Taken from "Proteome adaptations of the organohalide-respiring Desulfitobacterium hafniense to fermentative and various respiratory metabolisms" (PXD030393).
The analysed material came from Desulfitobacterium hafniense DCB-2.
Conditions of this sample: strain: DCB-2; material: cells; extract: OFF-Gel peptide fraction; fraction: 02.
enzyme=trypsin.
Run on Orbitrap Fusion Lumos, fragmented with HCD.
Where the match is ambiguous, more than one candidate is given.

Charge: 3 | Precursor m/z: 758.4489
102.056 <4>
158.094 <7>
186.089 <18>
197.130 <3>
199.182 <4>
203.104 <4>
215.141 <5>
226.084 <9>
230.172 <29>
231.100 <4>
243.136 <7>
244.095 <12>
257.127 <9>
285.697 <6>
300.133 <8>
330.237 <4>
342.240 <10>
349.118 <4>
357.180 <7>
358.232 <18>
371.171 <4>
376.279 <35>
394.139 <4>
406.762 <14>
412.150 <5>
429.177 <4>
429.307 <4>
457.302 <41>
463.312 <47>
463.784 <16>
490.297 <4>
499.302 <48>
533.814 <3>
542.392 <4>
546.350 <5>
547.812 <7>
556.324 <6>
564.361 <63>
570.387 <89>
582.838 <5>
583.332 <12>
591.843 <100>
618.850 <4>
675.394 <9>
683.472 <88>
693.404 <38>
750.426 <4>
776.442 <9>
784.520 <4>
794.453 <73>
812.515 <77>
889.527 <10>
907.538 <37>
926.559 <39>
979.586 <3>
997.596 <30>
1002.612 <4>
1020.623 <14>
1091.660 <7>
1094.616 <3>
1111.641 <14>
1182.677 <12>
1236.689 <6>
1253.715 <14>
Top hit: [+229.1629]-QVLLENANAALLTETSK[+229.1629]
Estimated confidence: 99%
Modifications: a TMT 6/10/11-plex tag on the N-terminus and a TMT 6/10/11-plex tag on K17 | Molecular formula: C94[13C]8H175N23[15N]2O32 | Calculated monoisotopic mass: 2272.3044 Da | Cleavages seen: 16 of 16 | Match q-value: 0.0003 | Residues whose order the peaks leave open: none
Fragment assignments:
mz,ion
376.28,y(1)
463.31,y(2)
564.36,y(3)
693.40,y(4)
794.45,y(5)
907.54,y(6)
1020.62,y(7)
1091.66,y(8)
358.23,b(1)
457.30,b(2)
570.39,b(3)
683.47,b(4)
812.52,b(5)
926.56,b(6)
997.60,b(7)
1111.64,b(8)
1182.68,b(9)
1253.72,b(10)
546.35,y(3)-18
675.39,y(4)-18
776.44,y(5)-18
889.53,y(6)-18
1002.61,y(7)-18
979.59,b(7)-18
1094.62,b(8)-17
1236.69,b(10)-17
330.24,a(1)
429.31,a(2)
542.39,a(3)
784.52,a(5)
158.09,internal NA-28
186.09,internal NA
197.13,internal LT-18
203.10,internal TE-28
215.14,internal LT
226.08,internal EN-18
231.10,internal TE
243.14,internal LE
244.10,internal EN
257.13,internal ANA
300.13,internal NAN
357.18,internal LEN
371.17,internal NANA
429.18,internal ENAN
102.06,immonium E
230.17,whole tag